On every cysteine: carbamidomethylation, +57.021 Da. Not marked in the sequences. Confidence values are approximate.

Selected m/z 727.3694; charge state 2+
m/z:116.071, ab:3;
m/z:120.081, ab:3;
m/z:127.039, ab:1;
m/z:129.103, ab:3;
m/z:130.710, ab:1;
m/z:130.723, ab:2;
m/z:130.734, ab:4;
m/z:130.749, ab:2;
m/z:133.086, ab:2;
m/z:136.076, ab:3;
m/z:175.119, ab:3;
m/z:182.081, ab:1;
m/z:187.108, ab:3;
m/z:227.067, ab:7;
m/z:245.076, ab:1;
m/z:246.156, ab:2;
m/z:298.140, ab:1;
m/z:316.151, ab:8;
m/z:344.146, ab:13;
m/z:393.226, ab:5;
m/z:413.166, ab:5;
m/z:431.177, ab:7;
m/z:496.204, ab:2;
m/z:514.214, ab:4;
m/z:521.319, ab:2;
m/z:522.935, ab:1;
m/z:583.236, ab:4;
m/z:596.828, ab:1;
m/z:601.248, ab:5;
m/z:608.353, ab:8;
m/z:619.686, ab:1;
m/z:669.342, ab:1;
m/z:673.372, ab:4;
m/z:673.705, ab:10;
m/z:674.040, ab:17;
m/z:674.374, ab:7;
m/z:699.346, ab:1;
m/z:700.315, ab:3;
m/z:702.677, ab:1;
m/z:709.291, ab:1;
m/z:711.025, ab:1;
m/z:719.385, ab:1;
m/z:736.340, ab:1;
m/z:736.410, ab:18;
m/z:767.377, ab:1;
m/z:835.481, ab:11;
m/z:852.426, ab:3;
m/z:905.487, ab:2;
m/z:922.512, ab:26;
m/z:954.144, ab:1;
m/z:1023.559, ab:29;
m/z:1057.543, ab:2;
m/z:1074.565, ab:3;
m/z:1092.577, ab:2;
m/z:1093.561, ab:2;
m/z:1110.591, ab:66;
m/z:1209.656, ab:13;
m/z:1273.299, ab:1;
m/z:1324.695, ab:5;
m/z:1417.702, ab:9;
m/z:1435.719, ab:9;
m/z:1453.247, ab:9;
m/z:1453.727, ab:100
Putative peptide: (ac)-SDVSTSVQSKFAR, 99%
Modified residues: acetylation on the N-terminus
Chemical formula: C61H100N18O23
Mass error: +2.3 ppm
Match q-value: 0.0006
Source protein: LINE-1 type transposase domain-containing protein 1 (L1TD1, Q5T7N2)
Residues: 2-14
Taxon: Homo sapiens
Measured neutral mass: 1452.724 Da
Stretches of unproven order: none
Peaks accounted for: 175.12 (y1); 246.16 (y2); 393.23 (y3); 521.32 (y4); 608.35 (y5); 736.41 (y6); 835.48 (y7); 922.51 (y8); 1023.56 (y9); 1110.59 (y10); 1209.66 (y11); 1324.70 (y12); 245.08 (b2); 344.15 (b3); 431.18 (b4); 719.39 (y6-NH3); 905.49 (y8-NH3); 1092.58 (y10-H2O); 1093.56 (y10-NH3); 227.07 (b2-H2O); 413.17 (b4-H2O); 514.21 (b5-H2O); 601.25 (b6-H2O); 700.32 (b7-H2O); 316.15 (a3); 1453.73 (prec); 187.11 (int(VS)); 120.08 (immonium F)

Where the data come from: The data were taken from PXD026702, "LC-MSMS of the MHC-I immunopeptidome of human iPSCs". The sample analysed here came from Homo sapiens. The study profiles MHC class I-presented peptides of human induced pluripotent stem cells to find pluripotency-associated peptides that could serve as shared tumor-specific antigens. Three iPSC lines were analysed either untreated or after interferon gamma treatment to raise MHC-I levels, each in two technical injections. Recorded for this sample: strain: Fibro-iPSC; material: cells; treatment: untreated; extract: MHC class I immunoprecipitation (W6/32). Take into account that no protease digestion was applied to these peptides. Mass spectrometer used: Q Exactive HF.